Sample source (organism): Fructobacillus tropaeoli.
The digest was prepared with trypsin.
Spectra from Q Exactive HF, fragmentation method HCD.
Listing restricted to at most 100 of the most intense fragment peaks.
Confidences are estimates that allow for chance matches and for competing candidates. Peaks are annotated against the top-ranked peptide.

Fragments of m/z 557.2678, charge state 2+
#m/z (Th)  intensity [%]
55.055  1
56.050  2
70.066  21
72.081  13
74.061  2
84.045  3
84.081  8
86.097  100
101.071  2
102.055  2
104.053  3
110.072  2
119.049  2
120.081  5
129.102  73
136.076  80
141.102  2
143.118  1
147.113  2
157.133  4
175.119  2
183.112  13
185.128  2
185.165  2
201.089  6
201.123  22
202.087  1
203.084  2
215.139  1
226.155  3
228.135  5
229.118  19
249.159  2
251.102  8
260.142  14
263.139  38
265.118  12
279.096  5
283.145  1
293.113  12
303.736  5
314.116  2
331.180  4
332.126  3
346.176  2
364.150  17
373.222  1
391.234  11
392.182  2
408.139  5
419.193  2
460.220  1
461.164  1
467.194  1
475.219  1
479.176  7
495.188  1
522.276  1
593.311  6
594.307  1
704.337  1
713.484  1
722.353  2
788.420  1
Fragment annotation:
ion	m/z
imm(L/I)	86.097
imm(Y)	136.076
y2	263.139
a2	201.123
imm(P)	70.066
b2	229.118
internal YEA	364.150
internal MK	260.142
internal YE-CO	265.118
internal YE	293.113
y3	391.234
imm(K-NH3)	84.081
internal DY-CO	251.102
internal DYEA	479.176
internal EA	201.089
y5	593.311
internal DYE	408.139
internal DY	279.096
imm(F)	120.081
internal AMK	331.180
internal EAM	332.126
imm(M)	104.053
imm(E-H2O)	84.045
internal KP	226.155
imm(E)	102.055
b3	392.182
y6	722.353
internal EAM-H2O	314.116
internal AM	203.084
y4	522.276
y3-H2O	373.222
internal YEAM	495.188
y6-H2O	704.337
internal EAMK	460.220
Interpretation: LDYEAMKPF
Conf.: 0.99
Alternatives: n/a
Formula: C52H76N10O15S | Calculated monoisotopic mass: 1112.5212 Da | Precursor mass error: -0.2 ppm | Explained intensity: 74% | Cleavages seen: 6 of 8 | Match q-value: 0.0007 | From protein: Glycine--tRNA ligase beta subunit (glyS, A0ABM9MSU6) | Organism: Fructobacillus tropaeoli | Measured neutral mass: 1112.521 Da | Termini: one end was not made by the enzyme | Stretches of unproven order: L1-D2, P8-F9